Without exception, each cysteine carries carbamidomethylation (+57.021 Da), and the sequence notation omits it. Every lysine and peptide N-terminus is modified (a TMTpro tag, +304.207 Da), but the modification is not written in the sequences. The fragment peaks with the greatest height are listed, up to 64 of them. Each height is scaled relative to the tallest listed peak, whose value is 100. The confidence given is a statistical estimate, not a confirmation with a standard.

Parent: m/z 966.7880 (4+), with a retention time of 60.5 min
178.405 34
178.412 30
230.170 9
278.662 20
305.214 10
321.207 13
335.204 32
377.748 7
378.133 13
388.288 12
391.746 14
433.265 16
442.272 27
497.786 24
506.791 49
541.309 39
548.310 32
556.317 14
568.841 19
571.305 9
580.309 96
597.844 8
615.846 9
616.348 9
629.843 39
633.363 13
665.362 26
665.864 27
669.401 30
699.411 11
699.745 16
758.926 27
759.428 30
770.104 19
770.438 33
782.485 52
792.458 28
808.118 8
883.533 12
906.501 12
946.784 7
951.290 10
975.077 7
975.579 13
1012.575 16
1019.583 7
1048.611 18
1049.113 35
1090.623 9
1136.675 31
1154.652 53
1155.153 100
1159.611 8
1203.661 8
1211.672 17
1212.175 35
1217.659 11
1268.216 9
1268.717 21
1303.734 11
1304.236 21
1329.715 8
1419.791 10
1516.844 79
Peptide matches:
- HNLITEM[Oxidation]VALNPDFKPPADYKPPATR - 0.99
Formula: C157[13C]21H282N38[15N]6O48S
Monoisotopic mass: 3863.1226 Da
Cleavages seen: 17 of 25
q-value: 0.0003
From protein: Splicing factor 1 (SF1, Q15637)
Organism: Homo sapiens
Precursor neutral mass: 3863.123 Da
Residues whose order the peaks leave open: P12-D13, P17-D19, Y20-K21, P22-R26
Annotated peaks: {"278.662": "b2(2+)", "305.214": "intact tag", "335.204": "b3(2+)", "378.133": "internal-TEM[Oxidation]", "391.746": "b4(2+)", "433.265": "b5-18(2+)", "442.272": "b1", "497.786": "b6-18(2+)", "506.791": "b6(2+)", "541.309": "y5", "556.317": "b2", "568.841": "y7(2+)", "571.305": "b7-18(2+)", "580.309": "b7(2+)", "629.843": "b8(2+)", "665.362": "b9(2+)", "665.864": "b9(2+)+i", "669.401": "b3", "699.411": "y13(3+)", "699.745": "y13(3+)+i", "758.926": "y11(2+)", "759.428": "y11(2+)+i", "770.104": "y15(3+)", "770.438": "y15(3+)+i", "782.485": "b4", "792.458": "internal-PDFK", "808.118": "y16(3+)", "883.533": "b5", "975.077": "y12(2+)", "975.579": "y12(2+)+i", "1012.575": "b6", "1048.611": "y13(2+)", "1049.113": "y13(2+)+i", "1136.675": "y7", "1154.652": "y15(2+)", "1155.153": "y15(2+)+i", "1159.611": "b7", "1211.672": "y16(2+)", "1212.175": "y16(2+)+i", "1268.216": "y17(2+)", "1268.717": "y17(2+)+i", "1303.734": "y18(2+)", "1304.236": "y18(2+)+i", "1329.715": "b9", "1419.791": "y10", "1516.844": "y11"}

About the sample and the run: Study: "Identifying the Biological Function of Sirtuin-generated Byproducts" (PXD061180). Organism(s): Homo sapiens. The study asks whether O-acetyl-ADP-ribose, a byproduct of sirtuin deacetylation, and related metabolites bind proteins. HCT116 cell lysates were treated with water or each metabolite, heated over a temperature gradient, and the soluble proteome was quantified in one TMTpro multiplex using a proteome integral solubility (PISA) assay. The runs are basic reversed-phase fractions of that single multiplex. Conditions of this sample: strain: HCT116; material: cell lysate; extract: soluble fraction after 48-58 °C heat gradient; multiplexed treatments: water control, O-acetyl-ADP-ribose, ADP-ribose, nicotinamide, NAD, AMP (1 mM each). Proteins were cut into peptides with trypsin. Tandem mass spectra were obtained on Orbitrap Fusion Lumos by means of HCD fragmentation.